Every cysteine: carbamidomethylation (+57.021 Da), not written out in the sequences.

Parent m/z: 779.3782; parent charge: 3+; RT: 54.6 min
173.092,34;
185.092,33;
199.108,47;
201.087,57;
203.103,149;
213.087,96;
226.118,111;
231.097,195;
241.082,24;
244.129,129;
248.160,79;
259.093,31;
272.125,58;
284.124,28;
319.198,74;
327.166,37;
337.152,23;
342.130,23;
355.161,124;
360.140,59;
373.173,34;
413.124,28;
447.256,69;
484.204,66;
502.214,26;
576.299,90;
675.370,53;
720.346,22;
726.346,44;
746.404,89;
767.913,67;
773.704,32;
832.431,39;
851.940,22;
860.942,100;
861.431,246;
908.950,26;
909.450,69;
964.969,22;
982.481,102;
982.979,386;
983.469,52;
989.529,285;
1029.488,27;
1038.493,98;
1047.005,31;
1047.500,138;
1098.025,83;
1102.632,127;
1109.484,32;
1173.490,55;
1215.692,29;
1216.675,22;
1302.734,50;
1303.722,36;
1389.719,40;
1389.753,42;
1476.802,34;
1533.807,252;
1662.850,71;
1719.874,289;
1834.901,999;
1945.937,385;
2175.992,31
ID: AATEEN[+0.9840]GEGSSSLIKDAVEQATK
Certainty: moderate, 80%
Ions assigned: 248.160 y(2)+, 319.198 y(3)+, 447.256 y(4)+, 576.299 y(5)+, 675.370 y(6)+, 746.404 y(7)+, 861.431 y(8)+, 989.529 y(9)+, 1215.692 y(11)+, 1302.734 y(12)+, 1389.753 y(13)+, 1476.802 y(14)+, 1533.807 y(15)+, 1662.850 y(16)+, 1719.874 y(17)+, 1834.901 y(18)+, 982.481 y(19)++, 1047.005 y(20)++, 244.129 b(3)+, 373.173 b(4)+, 502.214 b(5)+, 851.940 y(17)-NH3++, 908.950 y(18)-H2O++, 909.450 y(18)-NH3++, 1945.937 y(19)-H2O+, 1038.493 y(20)-NH3++, 226.118 b(3)-H2O+, 355.161 b(4)-H2O+, 484.204 b(5)-H2O+, 773.704 p-NH3+++, 173.092 AT internal, 203.103 TE-CO internal, 213.087 TE-H2O internal, 231.097 TE internal, 241.082 EE-H2O internal, 259.093 EE internal, 342.130 TEE-H2O internal, 360.140 TEE internal

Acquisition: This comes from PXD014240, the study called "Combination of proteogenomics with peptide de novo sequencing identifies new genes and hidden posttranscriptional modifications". The analysed material came from Sordaria macrospora. Experimental condition: strain: R19027 (wild type); genotype: wild type; genome: PRJNA391581; material: mycelium; time: 7 days; medium: BMM liquid medium; method: trypsin digestion, pH 8. Digested with trypsin.